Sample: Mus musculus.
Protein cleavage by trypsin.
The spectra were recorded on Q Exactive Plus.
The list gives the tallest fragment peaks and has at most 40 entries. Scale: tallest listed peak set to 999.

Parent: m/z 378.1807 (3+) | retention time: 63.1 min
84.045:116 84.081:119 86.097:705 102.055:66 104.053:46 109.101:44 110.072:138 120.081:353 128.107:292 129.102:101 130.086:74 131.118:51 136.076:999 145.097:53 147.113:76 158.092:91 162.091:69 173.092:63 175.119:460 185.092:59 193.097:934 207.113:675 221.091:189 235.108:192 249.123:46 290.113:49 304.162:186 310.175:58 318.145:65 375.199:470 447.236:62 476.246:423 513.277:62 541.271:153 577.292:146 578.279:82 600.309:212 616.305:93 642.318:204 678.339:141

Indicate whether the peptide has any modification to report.
None to report.

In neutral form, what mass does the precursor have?
The expression (m/z − 1.00728) × 3 evaluates to 1131.520 Da.

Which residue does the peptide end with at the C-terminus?
It is arginine (R).

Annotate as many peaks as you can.
175.119 is y1+, 304.162 is y2+, 375.199 is y3+, 476.246 is y4+, 577.292 is y5+, 678.339 is y6+, 221.091 is b2+, 158.092 is y1-NH3+, 290.113 is b3-H2O+, 193.097 is a2+, 145.097 is internal-TA-CO, 173.092 is internal-TA, 207.113 is internal-SF-CO, 235.108 is internal-SF, 249.123 is internal-FT, 84.045 is immonium E-H2O, 102.055 is immonium E, 120.081 is immonium F, 136.076 is immonium Y

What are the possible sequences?
1. GYSFTTTAER: 99%